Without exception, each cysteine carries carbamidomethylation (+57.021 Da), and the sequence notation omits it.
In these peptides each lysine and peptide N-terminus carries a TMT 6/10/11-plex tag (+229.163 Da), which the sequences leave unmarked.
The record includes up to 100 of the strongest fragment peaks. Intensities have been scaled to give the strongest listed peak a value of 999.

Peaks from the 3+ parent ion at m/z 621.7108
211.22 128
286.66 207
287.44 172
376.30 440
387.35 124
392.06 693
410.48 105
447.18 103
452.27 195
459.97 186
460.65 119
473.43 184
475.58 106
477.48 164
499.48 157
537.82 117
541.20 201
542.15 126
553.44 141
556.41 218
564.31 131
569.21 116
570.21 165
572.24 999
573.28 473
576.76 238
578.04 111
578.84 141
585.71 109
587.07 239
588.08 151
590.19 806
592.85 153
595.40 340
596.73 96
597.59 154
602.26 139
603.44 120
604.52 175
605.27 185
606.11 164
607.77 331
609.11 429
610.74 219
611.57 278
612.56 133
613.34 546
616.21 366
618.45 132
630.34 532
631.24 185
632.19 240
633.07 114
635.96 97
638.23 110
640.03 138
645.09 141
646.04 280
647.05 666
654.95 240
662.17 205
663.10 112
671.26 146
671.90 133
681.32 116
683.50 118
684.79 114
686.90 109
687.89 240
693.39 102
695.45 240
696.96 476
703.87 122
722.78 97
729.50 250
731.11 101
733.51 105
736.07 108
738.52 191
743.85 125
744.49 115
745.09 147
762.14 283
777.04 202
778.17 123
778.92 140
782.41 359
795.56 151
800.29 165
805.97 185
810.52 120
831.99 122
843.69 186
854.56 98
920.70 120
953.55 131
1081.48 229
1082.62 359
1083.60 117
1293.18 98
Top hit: LGVMPPEQPLPVK (0.99)
Formula: C81[13C]8H149N17[15N]2O21S | Monoisotopic mass: 1862.1105 Da | Neutral mass: 1862.111 Da | Stretches of unproven order: L1-M4, P5-E7, P11-V12
Annotation:
376.30 → y1
392.06 → y5²⁺
477.48 → b7²⁺
541.20 → b8²⁺
572.24 → y3
573.28 → y3+i
590.19 → b9²⁺
630.34 → b4
631.24 → b4+i
744.49 → b12²⁺
782.41 → y5
953.55 → b7
1081.48 → b8

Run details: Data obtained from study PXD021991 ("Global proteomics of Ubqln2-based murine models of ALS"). The study's record names Homo sapiens and Mus musculus. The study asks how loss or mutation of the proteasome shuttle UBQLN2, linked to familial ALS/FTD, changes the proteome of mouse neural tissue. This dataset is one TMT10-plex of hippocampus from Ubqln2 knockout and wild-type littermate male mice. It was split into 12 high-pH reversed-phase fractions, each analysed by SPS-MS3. The sample: material: hippocampus; tmt channels: Ubqln2 knockout and wild type littermates mixed; method: TMT10-plex SPS-MS3, Orbitrap Fusion; fraction: 2. Peptides were generated by digestion with trypsin. Fragmentation by CID. Fragment tolerance: 0.5 m/z.